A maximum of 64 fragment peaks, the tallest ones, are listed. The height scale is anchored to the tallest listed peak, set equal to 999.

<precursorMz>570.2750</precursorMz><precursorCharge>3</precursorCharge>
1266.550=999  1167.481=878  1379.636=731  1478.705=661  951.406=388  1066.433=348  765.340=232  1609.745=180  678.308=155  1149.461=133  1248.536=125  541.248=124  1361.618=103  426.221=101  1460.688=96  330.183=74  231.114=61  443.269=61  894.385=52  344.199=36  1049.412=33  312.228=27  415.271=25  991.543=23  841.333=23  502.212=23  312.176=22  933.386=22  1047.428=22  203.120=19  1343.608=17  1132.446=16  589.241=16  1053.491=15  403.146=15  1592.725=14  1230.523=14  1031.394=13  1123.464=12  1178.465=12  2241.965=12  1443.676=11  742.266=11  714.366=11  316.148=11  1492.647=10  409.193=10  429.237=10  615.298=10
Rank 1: VMVIVTDGESHDNHR (very strong)
PTMs: none; Chemical formula: C70H113N23O25S; Mass error: +1.9 ppm; Explained intensity: 95%; Bonds covered: 13 of 14; Protein match: Integrin alpha-1 (ITGA1, P56199); Residues: 275-289; Residues the ladder does not order: H14-R15
Marked peaks: a_2 = 203.120, b_2 = 231.114, y_2 = 312.176, VIV internal = 312.228, b_3 = 330.183, MVI internal = 344.199, TDGE internal = 403.146, y_3-NH3 = 409.193, y_3 = 426.221, IVTD internal = 429.237, b_4 = 443.269, y_4 = 541.248, y_5 = 678.308, y_6 = 765.340, y_7 = 894.385, y_8-H2O = 933.386, y_8 = 951.406, y_9-NH3 = 1049.412, y_9 = 1066.433, y_10-H2O = 1149.461, y_10 = 1167.481, y_11-H2O = 1248.536, y_11 = 1266.550, y_12-H2O = 1361.618, y_12 = 1379.636, y_13-H2O = 1460.688, y_13 = 1478.705, y_14-NH3 = 1592.725, y_14 = 1609.745

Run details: Organism: Homo sapiens. The enzyme used for digestion was trypsin. Source instrument: timsTOF Pro. The software merged each recognised isotope cluster into one peak at charge 1.